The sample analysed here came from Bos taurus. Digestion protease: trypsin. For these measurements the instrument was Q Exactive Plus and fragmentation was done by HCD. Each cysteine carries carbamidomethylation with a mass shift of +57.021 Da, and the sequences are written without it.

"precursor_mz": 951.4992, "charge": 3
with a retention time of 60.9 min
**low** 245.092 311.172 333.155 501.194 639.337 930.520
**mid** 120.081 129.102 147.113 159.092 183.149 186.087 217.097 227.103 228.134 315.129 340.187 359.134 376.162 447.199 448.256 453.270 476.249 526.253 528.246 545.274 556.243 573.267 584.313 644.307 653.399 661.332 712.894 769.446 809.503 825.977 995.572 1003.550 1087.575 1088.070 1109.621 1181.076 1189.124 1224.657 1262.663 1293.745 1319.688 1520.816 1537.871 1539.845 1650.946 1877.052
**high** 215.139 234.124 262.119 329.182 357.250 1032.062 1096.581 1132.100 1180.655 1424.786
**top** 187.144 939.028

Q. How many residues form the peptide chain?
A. Number of residues: 25.

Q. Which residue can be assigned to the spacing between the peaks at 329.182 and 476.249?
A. Measured gap 147.067 versus residue mass 147.068: a match to phenylalanine (F).

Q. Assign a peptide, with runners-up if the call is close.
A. TLNFNAEGEPELLMLANWRPAQPLK, probability 99%

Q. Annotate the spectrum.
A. F immonium 120.081; y_1-H2O 129.102; y_1 147.113; W immonium 159.092; int. NA 186.087; a_2 187.144; b_2 215.139; int. EP 227.103; int. LN 228.134; int. NF-CO 234.124; int. NF 262.119; b_3-H2O 311.172; int. NAE 315.129; b_3 329.182; int. FNA 333.155; int. PEL 340.187; y_3 357.250; int. NFN 376.162; int. NFNA 447.199; a_4 448.256; int. PELL 453.270; b_4 476.249; b_5-NH3 573.267; int. PELLM 584.313; b_6-NH3 644.307; y_6 653.399; b_6 661.332; y_12++ 712.894; y_13++ 769.446; y_7 809.503; y_14++ 825.977; y_16-NH3++ 930.520; y_16++ 939.028; y_8 995.572; y_17++ 1003.550; y_18++ 1032.062; y_19-H2O++ 1087.575; y_19-NH3++ 1088.070; y_19++ 1096.581; y_9 1109.621; y_20++ 1132.100; y_10 1180.655; y_21++ 1189.124; y_22++ 1262.663; y_11 1293.745; y_23++ 1319.688; y_12 1424.786; y_13 1537.871; y_14 1650.946; y_16 1877.052

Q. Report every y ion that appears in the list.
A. y1, y3, y6, y7, y8, y9, y10, y11, y12, y13, y14, y16, y17, y18, y19, y20, y21, y22 and y23.

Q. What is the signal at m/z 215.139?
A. mz=215.139; ion=b_2; description=the first 2 residues (TL), charge 1+

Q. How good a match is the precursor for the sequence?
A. With a calculated m/z of 951.4970, the error comes to +2.3 ppm.

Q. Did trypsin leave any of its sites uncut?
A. No, none.